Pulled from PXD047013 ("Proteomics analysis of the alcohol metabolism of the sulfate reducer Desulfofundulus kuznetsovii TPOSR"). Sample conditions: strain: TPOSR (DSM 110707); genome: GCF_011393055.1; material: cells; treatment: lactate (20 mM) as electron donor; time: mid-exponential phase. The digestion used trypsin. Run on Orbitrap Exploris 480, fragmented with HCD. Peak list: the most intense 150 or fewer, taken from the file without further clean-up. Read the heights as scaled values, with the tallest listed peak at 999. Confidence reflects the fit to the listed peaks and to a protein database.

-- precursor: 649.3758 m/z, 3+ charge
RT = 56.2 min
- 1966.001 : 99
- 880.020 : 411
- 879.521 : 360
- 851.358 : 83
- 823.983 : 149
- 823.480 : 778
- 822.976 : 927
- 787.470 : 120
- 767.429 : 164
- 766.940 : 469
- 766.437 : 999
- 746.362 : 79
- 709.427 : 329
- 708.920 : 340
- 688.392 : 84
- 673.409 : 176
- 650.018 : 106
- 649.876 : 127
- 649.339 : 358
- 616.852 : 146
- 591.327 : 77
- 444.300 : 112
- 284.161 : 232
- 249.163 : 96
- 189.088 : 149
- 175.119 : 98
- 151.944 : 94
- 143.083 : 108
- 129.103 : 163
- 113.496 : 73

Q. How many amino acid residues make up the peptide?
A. 17 amino acid residues.

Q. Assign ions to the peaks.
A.
m/z 175.119: y1 +R
m/z 444.300: y3 +LR
m/z 673.409: y11²⁺
m/z 708.920: y12²⁺ +A
m/z 766.437: y13²⁺ +D
m/z 822.976: y14²⁺ +L
m/z 879.521: y15²⁺ +I
m/z 189.088: b2 +ST
m/z 284.161: b3-H2O
m/z 709.427: y12²⁺+i
m/z 766.940: y13²⁺+i
m/z 823.480: y14²⁺+i
m/z 823.983: y14²⁺+2i
m/z 880.020: y15²⁺+i

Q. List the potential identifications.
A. STILDAIQYVLVADLRR
Posterior probability: 0.99
Alternative assignments: none

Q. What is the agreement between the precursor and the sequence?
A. By calculation the m/z is 649.3738, which means an error of +3.0 ppm.